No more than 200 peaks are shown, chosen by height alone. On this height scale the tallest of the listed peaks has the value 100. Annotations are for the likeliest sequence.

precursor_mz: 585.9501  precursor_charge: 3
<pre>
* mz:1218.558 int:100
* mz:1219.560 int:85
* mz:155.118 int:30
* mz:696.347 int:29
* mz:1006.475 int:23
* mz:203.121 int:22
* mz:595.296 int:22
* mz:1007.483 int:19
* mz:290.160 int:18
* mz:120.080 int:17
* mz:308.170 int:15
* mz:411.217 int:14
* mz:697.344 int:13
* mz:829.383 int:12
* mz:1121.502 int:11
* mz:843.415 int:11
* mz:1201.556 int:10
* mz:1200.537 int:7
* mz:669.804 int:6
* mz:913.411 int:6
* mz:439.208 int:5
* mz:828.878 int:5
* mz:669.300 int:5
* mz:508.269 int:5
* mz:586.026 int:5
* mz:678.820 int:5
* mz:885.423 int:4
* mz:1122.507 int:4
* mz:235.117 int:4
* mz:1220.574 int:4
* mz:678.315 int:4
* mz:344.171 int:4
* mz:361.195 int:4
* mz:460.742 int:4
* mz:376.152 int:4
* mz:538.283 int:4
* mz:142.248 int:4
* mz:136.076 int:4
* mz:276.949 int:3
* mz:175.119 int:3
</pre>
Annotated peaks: 175.119 (y(1) +R); 361.195 (y(2) +W); 508.269 (y(3) +F); 595.296 (y(4) +S); 696.347 (y(5) +T); 843.415 (y(6) +F); 1006.475 (y(7) +Y); 1121.502 (y(8) +D); 1218.558 (y(9) +P); 678.315 (y(10)^2 +H); 828.878 (y(13)^2 +MGL); 538.283 (b(5)); 913.411 (b(8) +PDY); 344.171 (y(2)-NH3); 1200.537 (y(9)-H2O); 669.300 (y(10)-H2O^2); 669.804 (y(10)-NH3^2); 203.121 (a(2)); 885.423 (a(8)); 235.117 (int(HP)); 308.170 (int(GLH)); 376.152 (int(PDY)); 439.208 (int(MGLH)); 120.080 (immonium F); 136.076 (immonium Y); 678.820 (y(10)^2+i); 1007.483 (y(7)+i); 1122.507 (y(8)+i); 1219.560 (y(9)+i); 1220.574 (y(9)+2i)
Sequences that fit:
* VMGLHPDYFTSFWR (confidence 0.99)
Mods: none | Calculated monoisotopic mass: 1754.8239 Da | Precursor error: +2.6 ppm | Explained intensity: 80% | Backbone bonds with an ion: 11 of 13 | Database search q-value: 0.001 | From protein: Sestrin-2 (SESN2, P58004) | Residues: 82-95 | Taxon: Homo sapiens | Residues whose order the peaks leave open: M2-L4

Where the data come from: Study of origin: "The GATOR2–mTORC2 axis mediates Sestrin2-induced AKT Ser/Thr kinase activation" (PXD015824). The origin of the sample is Homo sapiens. The sample: strain: HepG2; material: cell lysate; extract: anti-Flag pull-down; time: 24 h after adenovirus. The sample was digested using trypsin. Mass spectrometer: Orbitrap Fusion. Fragmentation method: HCD.